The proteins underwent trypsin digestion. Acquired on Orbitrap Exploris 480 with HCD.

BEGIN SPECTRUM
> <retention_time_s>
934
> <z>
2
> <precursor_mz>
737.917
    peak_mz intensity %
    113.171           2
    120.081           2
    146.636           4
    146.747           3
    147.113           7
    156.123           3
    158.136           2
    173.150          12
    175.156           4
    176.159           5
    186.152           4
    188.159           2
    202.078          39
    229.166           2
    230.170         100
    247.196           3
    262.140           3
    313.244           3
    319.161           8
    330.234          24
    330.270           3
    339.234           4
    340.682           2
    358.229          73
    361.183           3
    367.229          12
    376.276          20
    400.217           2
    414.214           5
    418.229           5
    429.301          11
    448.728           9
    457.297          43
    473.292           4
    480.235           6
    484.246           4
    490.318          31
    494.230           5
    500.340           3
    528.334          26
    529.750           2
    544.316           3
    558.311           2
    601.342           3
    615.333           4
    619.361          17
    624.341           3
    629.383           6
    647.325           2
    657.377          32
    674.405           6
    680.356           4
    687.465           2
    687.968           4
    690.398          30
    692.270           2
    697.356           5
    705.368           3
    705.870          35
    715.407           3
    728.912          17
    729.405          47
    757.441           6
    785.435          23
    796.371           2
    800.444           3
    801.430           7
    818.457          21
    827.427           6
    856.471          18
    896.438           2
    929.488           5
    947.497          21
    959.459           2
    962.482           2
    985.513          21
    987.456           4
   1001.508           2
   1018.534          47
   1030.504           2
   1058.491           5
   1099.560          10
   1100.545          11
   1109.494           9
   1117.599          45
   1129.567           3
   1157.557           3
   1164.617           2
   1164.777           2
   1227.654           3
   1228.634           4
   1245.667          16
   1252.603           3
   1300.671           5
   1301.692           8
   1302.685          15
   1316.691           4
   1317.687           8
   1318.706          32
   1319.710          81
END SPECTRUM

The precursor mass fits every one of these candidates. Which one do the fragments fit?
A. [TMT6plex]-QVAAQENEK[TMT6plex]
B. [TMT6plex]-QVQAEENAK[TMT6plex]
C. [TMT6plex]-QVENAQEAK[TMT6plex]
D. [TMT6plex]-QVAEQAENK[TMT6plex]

It is D, [TMT6plex]-QVAEQAENK[TMT6plex].

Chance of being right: 99%
Ions assigned: 230.170 is whole tag; 330.234 is a1; 358.229 is b1; 376.276 is y1; 429.301 is a2; 457.297 is b2; 473.292 is y2-17; 490.318 is y2; 500.340 is a3; 528.334 is b3; 619.361 is y3; 629.383 is a4; 657.377 is b4; 690.398 is y4; 728.912 is precursor-18(2+); 729.405 is precursor-17(2+); 757.441 is a5; 785.435 is b5; 800.444 is y5-18; 801.430 is y5-17; 818.457 is y5; 856.471 is b6; 929.488 is y6-18; 947.497 is y6; 985.513 is b7; 1001.508 is y7-17; 1018.534 is y7; 1099.560 is b8; 1117.599 is y8